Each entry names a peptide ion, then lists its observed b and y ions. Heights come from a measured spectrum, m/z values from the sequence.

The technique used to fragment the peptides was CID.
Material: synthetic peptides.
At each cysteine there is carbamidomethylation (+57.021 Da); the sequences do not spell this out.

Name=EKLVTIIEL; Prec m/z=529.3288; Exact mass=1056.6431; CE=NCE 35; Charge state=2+
m/z       rel. int. label
-----------------------------
258.145   6         b2
261.145   34        y2
342.718   2         b6++
371.229   6         b3
374.229   75        y3
399.260   8         b7++
463.781   56        b8++
464.808   5         y8++
470.297   64        b4
487.313   25        y4
571.345   15        b5
588.360   100       y5
684.429   52        b6
687.429   8         y6
797.513   70        b7
800.513   14        y7
926.556   45        b8
928.608   2         y8

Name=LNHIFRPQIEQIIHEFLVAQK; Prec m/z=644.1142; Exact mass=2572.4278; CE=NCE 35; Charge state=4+
m/z       rel. int. label
-----------------------------
228.134   2         b2
346.208   5         y3
365.193   11        b3
391.227   3         b6++
445.277   5         y4
478.277   8         b4
486.269   20        y8++
542.811   5         y9++
558.361   8         y5
560.325   3         b9++
565.986   5         y14+++
580.662   8         b14+++
598.337   5         y15+++
599.353   3         y10++
623.676   22        b15+++
625.346   23        b5
650.370   2         y16+++
663.382   3         y11++
672.699   8         b16+++
688.875   19        b11++
699.393   100       y17+++
705.429   23        y6
710.393   20        b17+++
727.904   3         y12++
737.088   77        y18+++
743.416   11        b18+++
745.417   19        b12++
767.095   6         b19+++
781.447   3         b6
782.774   75        y19+++
784.446   5         y13++
801.959   9         b13++
809.781   5         b20+++
820.789   9         y20+++
834.472   22        y7
870.489   2         b14++
897.001   9         y15++
971.531   12        y8
1008.544  3         b16++
1048.586  3         y17++
1065.086  6         b17++
1084.615  2         y9
1114.621  5         b18++
1150.139  3         b19++

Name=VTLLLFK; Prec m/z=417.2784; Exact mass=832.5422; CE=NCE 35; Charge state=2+
m/z       rel. int. label
-----------------------------
147.113   1         y1
201.123   28        b2
294.181   7         y2
314.207   2         b3
317.220   2         y5++
367.744   1         y6++
407.265   10        y3
427.292   2         b4
520.349   16        y4
540.376   3         b5
633.433   100       y5
687.444   2         b6
734.481   22        y6